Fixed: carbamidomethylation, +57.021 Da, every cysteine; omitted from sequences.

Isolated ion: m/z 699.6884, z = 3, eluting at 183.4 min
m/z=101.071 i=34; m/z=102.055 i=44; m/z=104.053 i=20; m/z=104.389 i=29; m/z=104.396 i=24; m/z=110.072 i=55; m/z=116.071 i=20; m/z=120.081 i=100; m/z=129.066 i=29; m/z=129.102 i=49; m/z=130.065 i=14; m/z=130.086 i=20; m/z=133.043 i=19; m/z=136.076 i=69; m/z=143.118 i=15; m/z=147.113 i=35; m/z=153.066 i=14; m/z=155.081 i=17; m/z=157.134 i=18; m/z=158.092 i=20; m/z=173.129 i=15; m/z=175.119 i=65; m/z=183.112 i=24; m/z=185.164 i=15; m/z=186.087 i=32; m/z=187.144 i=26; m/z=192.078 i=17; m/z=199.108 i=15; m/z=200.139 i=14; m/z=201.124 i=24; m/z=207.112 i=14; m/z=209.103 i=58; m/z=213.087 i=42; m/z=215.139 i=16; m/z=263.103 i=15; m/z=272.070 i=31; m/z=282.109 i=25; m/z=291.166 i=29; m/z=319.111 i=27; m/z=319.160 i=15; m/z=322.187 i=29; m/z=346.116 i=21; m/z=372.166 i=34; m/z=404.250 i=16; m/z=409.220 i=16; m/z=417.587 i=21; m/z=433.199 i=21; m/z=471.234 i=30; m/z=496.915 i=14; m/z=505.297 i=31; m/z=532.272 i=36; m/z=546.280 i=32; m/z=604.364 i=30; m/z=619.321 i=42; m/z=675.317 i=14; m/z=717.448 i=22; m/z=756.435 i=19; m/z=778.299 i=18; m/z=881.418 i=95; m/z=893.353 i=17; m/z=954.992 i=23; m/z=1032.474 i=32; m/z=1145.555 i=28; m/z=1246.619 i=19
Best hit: RYAVEFDPDSEAIVTIGSK, good, 90%
Modifications: none
Calculated monoisotopic mass: 2096.0426 Da
Mass error: +0.4 ppm
Share of listed intensity explained: 32%
Protein's organism: Bordetella bronchiseptica
Observed mass: 2096.043 Da
Residues the ladder does not order: R1-E5, F6-D7, P8-A12, G17-S18
Interpreted peaks: {"102.055": "Imm-E", "120.081": "Imm-F", "129.102": "y1-H2O", "130.086": "y1-NH3", "136.076": "Imm-Y", "147.113": "y1", "291.166": "y3", "404.250": "y4", "505.297": "y5", "604.364": "y6", "619.321": "b5", "717.448": "y7", "881.418": "b7"}
Likely also present: AHYVCM[Oxidation]NIECGQATLDELEHSFR [z=4] - y1 175.119, b2 209.103, y2 322.187, b3 372.166, y3 409.220, b4 471.234, y4 546.280, y5 675.317, b6 778.299, y8 1032.474, y9 1145.555

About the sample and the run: Biological source: Bordetella bronchiseptica. Conditions of this sample: material: cells; medium: Stainer-Scholte medium. The peptides come from proteins digested with trypsin. Mass spectrometer used: Q Exactive.